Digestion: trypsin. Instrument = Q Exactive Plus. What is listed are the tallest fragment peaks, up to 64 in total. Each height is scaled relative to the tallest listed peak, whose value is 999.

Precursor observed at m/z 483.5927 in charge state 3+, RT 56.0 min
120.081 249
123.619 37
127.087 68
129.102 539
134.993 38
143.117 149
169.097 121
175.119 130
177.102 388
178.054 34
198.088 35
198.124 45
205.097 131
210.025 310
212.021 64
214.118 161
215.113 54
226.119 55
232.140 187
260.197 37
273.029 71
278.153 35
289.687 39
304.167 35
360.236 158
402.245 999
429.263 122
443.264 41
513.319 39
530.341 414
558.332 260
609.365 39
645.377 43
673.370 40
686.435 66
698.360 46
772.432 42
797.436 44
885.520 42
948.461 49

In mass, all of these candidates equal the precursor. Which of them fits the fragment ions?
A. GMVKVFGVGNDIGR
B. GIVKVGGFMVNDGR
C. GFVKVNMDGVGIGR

GFVKVNMDGVGIGR, candidate C. The number of matched b and y ions is 2 for A, 2 for B and 8 for C.

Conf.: 0.99
Fragment assignments: 402.245 [y4], 177.102 [a2], 558.332 [y6], 120.081 [F immonium], 232.140 [y2], 214.118 [internal VN], 205.097 [b2], 175.119 [y1], 215.113 [y2-NH3], 948.461 [b9], 645.377 [b6], 513.319 [b5-H2O], 304.167 [b3]